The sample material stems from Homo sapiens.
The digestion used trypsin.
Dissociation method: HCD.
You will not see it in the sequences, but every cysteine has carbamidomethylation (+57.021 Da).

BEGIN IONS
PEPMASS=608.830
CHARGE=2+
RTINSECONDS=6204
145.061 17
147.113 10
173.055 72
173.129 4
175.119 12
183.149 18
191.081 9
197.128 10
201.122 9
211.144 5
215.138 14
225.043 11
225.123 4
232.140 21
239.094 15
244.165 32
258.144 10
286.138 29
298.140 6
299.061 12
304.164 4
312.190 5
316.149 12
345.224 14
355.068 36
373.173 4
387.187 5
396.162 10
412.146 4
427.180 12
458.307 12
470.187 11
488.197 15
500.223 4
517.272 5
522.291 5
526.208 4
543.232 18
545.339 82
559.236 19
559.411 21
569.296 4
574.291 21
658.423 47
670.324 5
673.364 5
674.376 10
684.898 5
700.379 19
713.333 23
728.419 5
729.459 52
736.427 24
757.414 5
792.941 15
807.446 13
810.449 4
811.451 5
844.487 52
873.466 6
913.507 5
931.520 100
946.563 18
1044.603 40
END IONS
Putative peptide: [Carbamyl]-Q[Deamidated]LSDAISIIGR
Confidence in the match: near certain, 99%
Other candidates: nothing close
Mods: carbamylation on the N-terminus and deamidation on Q1
Theoretical neutral mass: 1215.6459 Da
Matched intensity: 59%
Protein match: Exportin-2 (CSE1L, P55060)
Precursor neutral mass: 1215.645 Da
Stretches of unproven order: none
Marked peaks:
ion	m/z
y9	931.52
y5	545.34
b1	173.06
y7	729.46
y8	844.49
y6	658.42
y10	1044.60
b2	286.14
y2	232.14
b5	559.24
a1	145.06
b4	488.20
y3	345.22
y4	458.31
int(LSD)	316.15
y1	175.12
b4-H2O	470.19
a2	258.14
int(LS)	201.12
int(LSD-H2O)	298.14
int(LSDA)	387.19
y9-H2O	913.51
int(LS-CO)	173.13
b3	373.17